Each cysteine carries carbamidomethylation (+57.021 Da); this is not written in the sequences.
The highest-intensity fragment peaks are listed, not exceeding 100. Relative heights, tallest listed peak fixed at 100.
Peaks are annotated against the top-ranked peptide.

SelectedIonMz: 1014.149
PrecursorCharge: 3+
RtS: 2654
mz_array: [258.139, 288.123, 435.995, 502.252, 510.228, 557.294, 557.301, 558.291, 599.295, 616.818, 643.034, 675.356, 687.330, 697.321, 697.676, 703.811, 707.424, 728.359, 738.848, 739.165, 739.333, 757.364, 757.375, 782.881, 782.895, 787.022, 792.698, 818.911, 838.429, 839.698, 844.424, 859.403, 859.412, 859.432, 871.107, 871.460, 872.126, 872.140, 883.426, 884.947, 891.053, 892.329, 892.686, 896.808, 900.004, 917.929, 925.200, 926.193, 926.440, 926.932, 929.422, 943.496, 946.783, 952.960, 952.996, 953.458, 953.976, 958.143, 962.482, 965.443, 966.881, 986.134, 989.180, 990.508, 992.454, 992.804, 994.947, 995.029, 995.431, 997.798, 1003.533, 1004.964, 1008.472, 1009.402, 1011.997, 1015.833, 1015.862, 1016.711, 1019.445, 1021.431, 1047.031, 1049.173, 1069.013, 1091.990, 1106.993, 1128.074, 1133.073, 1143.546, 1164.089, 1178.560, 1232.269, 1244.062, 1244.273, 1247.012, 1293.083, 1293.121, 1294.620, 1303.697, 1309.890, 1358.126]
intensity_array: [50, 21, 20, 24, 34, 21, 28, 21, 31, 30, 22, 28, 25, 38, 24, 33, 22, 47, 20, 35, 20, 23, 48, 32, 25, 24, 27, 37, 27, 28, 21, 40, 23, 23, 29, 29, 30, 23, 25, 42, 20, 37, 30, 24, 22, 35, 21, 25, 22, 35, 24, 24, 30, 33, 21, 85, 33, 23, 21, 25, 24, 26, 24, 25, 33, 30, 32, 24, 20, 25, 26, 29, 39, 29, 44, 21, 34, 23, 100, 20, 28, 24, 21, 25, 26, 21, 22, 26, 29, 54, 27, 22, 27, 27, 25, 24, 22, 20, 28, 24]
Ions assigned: [(502.252, "y4"), (599.295, "y5"), (859.412, "y7"), (1019.445, "y8"), (510.228, "y8(2+)"), (738.848, "y13(2+)"), (1106.993, "y20(2+)"), (557.294, "b6"), (757.375, "b8"), (782.881, "b16(2+)"), (926.440, "b19(2+)"), (917.929, "b19-NH3(2+)"), (952.960, "b20-H2O(2+)"), (953.458, "b20-NH3(2+)"), (1008.472, "p-NH3(3+)")]
Candidates: {"LGSAEVEAAINSHDAVAESAVCPYPHSMK": "very likely"}
Matched intensity: 20% | From protein: Acetate--CoA ligase (NEF87_005086, A0ABY6HZQ2) | Species: Candidatus Lokiarchaeum | Precursor neutral mass: 3039.425 Da | Order not shown by the fragments: L1-V6, E7-A8, I10-V16, A17-S19, A20-V21, P23-Y24, H26-K29

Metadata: This sample is of Candidatus Lokiarchaeum ossiferum origin. Conditions of this sample: material: formaldehyde-crosslinked cell lysate; treatment: anti-Lokiactin antibody pull-down; extract: immunoprecipitation, on-bead digest. Digestion enzyme: trypsin. The instrument in this experiment was timsTOF HT.